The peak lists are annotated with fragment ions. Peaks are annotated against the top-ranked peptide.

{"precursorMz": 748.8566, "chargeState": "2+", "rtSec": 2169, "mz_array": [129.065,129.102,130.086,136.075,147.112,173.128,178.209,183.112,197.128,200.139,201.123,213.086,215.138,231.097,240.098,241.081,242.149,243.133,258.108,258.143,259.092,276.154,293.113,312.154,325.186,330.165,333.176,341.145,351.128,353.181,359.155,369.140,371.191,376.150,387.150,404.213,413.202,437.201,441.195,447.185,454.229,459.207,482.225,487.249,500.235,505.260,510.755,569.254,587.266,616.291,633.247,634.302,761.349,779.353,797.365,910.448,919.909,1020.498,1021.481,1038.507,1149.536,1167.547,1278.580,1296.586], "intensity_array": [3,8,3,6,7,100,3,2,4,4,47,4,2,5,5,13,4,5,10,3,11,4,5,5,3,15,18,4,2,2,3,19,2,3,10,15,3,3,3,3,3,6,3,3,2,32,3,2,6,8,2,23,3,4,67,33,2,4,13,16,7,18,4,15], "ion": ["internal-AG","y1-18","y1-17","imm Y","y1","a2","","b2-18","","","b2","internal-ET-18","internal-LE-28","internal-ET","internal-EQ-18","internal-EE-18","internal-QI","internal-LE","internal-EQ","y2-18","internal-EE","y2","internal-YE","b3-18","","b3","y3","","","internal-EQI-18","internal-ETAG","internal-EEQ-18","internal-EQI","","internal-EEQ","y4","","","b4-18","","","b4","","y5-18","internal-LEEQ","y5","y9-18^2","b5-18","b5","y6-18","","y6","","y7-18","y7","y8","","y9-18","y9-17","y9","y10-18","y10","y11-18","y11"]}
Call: SLEEQIYETAGEK
Probability correct: 0.99
Could also be: -
PTMs: none | Chemical formula: C64H101N15O26 | Theoretical neutral mass: 1495.7042 Da | Intensity explained: 93% | Source protein: DNA polymerase I (polA, A5FJH6) | Observed mass: 1495.699 Da

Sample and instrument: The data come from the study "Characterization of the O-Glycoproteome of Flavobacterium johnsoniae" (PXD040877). The biological source of the sample is Flavobacterium johnsoniae UW101. Experimental condition: strain: UW101; extract: SDS-PAGE gel bands, trypsin digest. Proteolysis was carried out with trypsin. Instrument used: Orbitrap Fusion Lumos.